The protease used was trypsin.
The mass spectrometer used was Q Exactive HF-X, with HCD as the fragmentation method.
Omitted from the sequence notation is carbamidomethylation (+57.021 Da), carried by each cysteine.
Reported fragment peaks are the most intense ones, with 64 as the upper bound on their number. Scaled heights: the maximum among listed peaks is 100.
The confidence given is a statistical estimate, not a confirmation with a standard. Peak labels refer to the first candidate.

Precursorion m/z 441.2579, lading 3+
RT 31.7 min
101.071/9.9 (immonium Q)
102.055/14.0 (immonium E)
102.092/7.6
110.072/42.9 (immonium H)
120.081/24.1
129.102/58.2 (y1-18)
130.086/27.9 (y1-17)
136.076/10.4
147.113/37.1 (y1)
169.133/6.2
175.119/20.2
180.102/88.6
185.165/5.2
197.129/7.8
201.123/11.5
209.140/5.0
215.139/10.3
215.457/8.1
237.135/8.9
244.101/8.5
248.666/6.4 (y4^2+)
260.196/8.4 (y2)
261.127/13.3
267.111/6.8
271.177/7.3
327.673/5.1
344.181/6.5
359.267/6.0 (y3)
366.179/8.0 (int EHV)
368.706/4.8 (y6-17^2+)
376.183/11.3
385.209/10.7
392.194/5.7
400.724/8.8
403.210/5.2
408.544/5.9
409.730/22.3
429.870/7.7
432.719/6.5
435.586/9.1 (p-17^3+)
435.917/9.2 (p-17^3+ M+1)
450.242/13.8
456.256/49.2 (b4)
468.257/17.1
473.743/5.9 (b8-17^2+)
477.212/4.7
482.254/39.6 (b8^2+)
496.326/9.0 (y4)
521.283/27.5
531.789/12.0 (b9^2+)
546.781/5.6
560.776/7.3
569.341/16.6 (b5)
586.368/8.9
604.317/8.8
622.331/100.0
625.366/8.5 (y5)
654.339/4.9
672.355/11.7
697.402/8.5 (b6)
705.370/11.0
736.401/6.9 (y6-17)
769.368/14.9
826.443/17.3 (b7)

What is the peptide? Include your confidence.
IRADLQEHVIK
ID confidence: 99%

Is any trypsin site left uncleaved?
Missed after R2; count 1.

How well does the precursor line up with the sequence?
Against the calculated m/z of 441.2577, the error is +0.4 ppm.